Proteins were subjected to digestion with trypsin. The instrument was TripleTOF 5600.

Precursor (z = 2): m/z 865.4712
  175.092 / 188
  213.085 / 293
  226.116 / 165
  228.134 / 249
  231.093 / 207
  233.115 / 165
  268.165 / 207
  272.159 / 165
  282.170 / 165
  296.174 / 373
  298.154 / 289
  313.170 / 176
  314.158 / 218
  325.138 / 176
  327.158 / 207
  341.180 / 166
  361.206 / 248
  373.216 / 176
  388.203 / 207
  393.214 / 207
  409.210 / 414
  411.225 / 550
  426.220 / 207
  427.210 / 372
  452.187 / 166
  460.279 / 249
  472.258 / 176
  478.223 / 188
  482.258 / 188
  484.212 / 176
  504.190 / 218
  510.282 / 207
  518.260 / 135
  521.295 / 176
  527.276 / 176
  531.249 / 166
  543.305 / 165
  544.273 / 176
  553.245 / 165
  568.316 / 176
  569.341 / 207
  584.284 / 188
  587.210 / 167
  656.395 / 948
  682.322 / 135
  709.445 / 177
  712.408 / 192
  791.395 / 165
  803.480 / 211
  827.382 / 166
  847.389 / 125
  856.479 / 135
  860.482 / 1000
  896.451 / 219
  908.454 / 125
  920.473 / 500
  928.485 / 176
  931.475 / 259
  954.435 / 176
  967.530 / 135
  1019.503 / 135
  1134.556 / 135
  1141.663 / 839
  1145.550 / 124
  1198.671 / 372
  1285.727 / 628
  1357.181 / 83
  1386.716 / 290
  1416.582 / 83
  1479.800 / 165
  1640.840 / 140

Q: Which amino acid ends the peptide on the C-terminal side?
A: K, that is, lysine.

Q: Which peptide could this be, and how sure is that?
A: ETITSGPLAGFPVVDVK - confident, 99%

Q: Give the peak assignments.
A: {"y3+": 361.206, "y4+": 460.279, "y6+": 656.395, "y7+": 803.480, "y8+": 860.482, "y11+": 1141.663, "y12+": 1198.671, "y13+": 1285.727, "b2+": 231.093, "b2-H2O+": 213.085, "prec-H2O++": 856.479, "internal GPL": 268.165}

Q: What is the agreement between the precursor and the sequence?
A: The theoretical value, m/z 865.4722, yields a relative error of -1.1 ppm.

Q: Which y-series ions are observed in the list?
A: y3, y4, y6, y7, y8, y11, y12 and y13.

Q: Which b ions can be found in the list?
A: b2.

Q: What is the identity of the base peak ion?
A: Peak m/z 860.482 -> y8+: the last 8 residues (GFPVVDVK), charge 1+.